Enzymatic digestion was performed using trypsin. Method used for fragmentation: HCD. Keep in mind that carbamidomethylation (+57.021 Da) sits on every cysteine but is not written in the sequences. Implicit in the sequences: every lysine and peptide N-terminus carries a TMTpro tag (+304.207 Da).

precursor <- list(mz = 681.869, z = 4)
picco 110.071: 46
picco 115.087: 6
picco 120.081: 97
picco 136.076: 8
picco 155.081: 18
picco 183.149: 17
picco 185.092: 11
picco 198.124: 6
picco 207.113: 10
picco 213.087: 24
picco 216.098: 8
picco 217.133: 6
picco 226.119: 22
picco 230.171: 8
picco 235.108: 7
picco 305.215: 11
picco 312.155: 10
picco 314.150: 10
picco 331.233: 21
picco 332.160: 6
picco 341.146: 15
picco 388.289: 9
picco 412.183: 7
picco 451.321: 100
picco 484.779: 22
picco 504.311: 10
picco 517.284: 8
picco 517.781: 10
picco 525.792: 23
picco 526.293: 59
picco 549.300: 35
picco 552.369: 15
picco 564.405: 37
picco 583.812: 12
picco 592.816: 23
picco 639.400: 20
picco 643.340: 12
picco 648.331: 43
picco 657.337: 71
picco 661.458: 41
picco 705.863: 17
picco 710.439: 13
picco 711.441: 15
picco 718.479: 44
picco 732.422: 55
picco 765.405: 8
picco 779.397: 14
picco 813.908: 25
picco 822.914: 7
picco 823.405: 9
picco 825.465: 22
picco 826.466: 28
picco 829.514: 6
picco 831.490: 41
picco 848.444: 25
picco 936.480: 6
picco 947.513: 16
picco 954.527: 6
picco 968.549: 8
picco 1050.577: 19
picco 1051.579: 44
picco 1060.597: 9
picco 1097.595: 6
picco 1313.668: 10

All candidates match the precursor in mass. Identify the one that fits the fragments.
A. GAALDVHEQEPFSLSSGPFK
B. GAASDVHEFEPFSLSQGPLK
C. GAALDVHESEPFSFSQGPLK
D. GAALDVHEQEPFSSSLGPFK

C: GAALDVHESEPFSFSQGPLK. Match counts for b and y ions: 8 for A, 6 for B, 18 for C and 8 for D.

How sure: 0.99
Fragment annotation: {"110.07": "imm(H)", "120.08": "imm(F)", "155.08": "internal GP", "207.11": "internal FS-CO", "216.10": "internal SQ", "235.11": "internal FS", "305.22": "tag ion", "314.15": "internal PFS-H2O", "331.23": "y3^2", "332.16": "internal PFS", "451.32": "y1", "484.78": "b7^2", "504.31": "b3", "549.30": "b8^2", "564.41": "y2", "583.81": "b9-H2O^2", "592.82": "b9^2", "648.33": "b10-H2O^2", "657.34": "b10^2", "661.46": "y3", "705.86": "b11^2", "718.48": "y4", "732.42": "b5", "779.40": "b12^2", "813.91": "b13-H2O^2", "822.91": "b13^2", "829.51": "y5-NH3", "831.49": "b6", "968.55": "b7", "1097.60": "b8", "1313.67": "b10"}